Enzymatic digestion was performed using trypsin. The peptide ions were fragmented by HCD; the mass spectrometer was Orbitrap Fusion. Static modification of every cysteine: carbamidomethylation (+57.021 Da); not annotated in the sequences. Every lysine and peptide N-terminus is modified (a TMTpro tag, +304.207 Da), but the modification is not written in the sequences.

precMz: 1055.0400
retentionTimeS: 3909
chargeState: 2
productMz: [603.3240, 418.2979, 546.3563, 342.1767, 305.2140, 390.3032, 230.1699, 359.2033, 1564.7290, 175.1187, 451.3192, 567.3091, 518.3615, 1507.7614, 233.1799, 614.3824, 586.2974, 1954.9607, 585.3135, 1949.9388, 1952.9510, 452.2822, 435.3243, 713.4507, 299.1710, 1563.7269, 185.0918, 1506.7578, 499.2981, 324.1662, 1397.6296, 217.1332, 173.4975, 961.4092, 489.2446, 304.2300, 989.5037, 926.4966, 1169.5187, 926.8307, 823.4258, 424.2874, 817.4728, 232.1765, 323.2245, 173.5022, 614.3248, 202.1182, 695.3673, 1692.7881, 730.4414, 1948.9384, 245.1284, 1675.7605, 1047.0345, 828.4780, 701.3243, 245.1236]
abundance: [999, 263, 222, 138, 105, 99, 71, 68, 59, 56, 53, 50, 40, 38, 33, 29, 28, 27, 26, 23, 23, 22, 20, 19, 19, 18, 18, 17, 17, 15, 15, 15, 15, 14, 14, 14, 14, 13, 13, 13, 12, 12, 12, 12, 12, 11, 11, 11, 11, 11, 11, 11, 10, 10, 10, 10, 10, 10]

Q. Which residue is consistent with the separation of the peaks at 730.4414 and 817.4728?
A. Here the gap is 87.0314, a match for serine (S) with its residue mass of 87.0320.

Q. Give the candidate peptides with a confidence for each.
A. LQPSSSSETGLDPFPSR - 99%

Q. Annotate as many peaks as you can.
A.
175.12: y1
185.09: PS internal
217.13: PF-CO internal
245.12: y2-NH3
245.13: PF internal
305.21: intact tag
342.18: y3-NH3
359.20: y3
390.30: a1
418.30: b1
489.24: y4-NH3
518.36: a2
546.36: b2
585.31: y5-H2O
586.30: y5-NH3
603.32: y5
701.32: y6-NH3
730.44: b4
817.47: b5
989.50: y9
1506.76: b12
1563.73: y15

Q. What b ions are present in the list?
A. b1, b2, b4, b5 and b12.

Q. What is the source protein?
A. Ataxin 2-like (Atxn2l, A0A0G2JYE0), residues 551 to 567 (shared; other genes: 1).

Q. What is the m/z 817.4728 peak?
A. Peak m/z 817.4728 -> b5: the first 5 residues (LQPSS), charge 1+.